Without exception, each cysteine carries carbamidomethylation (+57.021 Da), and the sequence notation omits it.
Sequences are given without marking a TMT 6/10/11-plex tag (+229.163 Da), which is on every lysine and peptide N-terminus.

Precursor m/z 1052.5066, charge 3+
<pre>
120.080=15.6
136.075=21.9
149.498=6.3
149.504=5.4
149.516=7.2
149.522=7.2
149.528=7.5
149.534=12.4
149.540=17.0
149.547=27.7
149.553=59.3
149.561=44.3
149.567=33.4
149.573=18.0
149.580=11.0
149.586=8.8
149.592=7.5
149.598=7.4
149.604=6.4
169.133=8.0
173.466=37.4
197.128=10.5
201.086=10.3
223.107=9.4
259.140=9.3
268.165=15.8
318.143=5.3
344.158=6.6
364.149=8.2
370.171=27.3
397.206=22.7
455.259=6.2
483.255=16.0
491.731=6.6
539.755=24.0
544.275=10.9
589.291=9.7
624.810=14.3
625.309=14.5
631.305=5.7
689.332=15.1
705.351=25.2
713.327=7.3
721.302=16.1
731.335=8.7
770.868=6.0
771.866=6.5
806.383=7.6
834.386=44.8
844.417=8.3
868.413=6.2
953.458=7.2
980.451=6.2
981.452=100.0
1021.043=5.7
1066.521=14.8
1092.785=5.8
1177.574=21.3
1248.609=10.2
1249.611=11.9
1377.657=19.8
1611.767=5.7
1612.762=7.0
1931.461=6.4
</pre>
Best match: DCSEIFPVAEYAYTTIPTYPSGQIGF - 0.90
Mods: only the fixed ones; Molecular formula: C143[13C]4H212N29[15N]O45S; Mass error: -2.2 ppm; Matched intensity: 44%; Backbone bonds with an ion: 11 of 25; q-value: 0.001; Protein match: Spermidine synthase-like protein (CTHT_0062570, G0SE62); Protein positions: 220-245; Measured neutral mass: 3154.498 Da; Order not fixed by the main ion series: D1-E4, P7-V8, Y11-A12, Y13-I16, P17-T18, P20-I24, G25-F26
Labelled peaks:
<pre>
120.080=15.6 <imm(F)>
136.075=21.9 <imm(Y)>
149.498=6.3 <n/a>
149.504=5.4 <n/a>
149.516=7.2 <n/a>
149.522=7.2 <n/a>
149.528=7.5 <n/a>
149.534=12.4 <n/a>
149.540=17.0 <n/a>
149.547=27.7 <n/a>
149.553=59.3 <n/a>
149.561=44.3 <n/a>
149.567=33.4 <n/a>
149.573=18.0 <n/a>
149.580=11.0 <n/a>
149.586=8.8 <n/a>
149.592=7.5 <n/a>
149.598=7.4 <n/a>
149.604=6.4 <n/a>
169.133=8.0 <n/a>
173.466=37.4 <n/a>
197.128=10.5 <n/a>
201.086=10.3 <n/a>
223.107=9.4 <y2>
259.140=9.3 <n/a>
268.165=15.8 <PVA internal>
318.143=5.3 <n/a>
344.158=6.6 <n/a>
364.149=8.2 <AEY internal>
370.171=27.3 <PSGQ internal>
397.206=22.7 <PVAE internal>
455.259=6.2 <n/a>
483.255=16.0 <PSGQI internal>
491.731=6.6 <n/a>
539.755=24.0 <n/a>
544.275=10.9 <n/a>
589.291=9.7 <n/a>
624.810=14.3 <n/a>
625.309=14.5 <n/a>
631.305=5.7 <PVAEYA internal>
689.332=15.1 <n/a>
705.351=25.2 <y7>
713.327=7.3 <n/a>
721.302=16.1 <b4>
731.335=8.7 <n/a>
770.868=6.0 <n/a>
771.866=6.5 <n/a>
806.383=7.6 <n/a>
834.386=44.8 <b5>
844.417=8.3 <n/a>
868.413=6.2 <y8>
953.458=7.2 <a6>
980.451=6.2 <n/a>
981.452=100.0 <b6>
1021.043=5.7 <n/a>
1066.521=14.8 <y10>
1092.785=5.8 <n/a>
1177.574=21.3 <b8>
1248.609=10.2 <b9>
1249.611=11.9 <b9 M+1>
1377.657=19.8 <b10>
1611.767=5.7 <b12>
1612.762=7.0 <b12 M+1>
1931.461=6.4 <n/a>
</pre>

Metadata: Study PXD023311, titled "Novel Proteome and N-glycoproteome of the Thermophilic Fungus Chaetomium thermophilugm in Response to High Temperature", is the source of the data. Sample from Thermochaetoides thermophila. Recorded for this sample: strain: CGMCC 3.17990; material: mycelium; medium: CCM medium; time: 3 days growth; temperature: 30, 50 and 55 °C mixed in one TMT set; fraction: 3. The digesting enzyme was trypsin. The spectra come from Q Exactive Plus, and fragmentation was by HCD.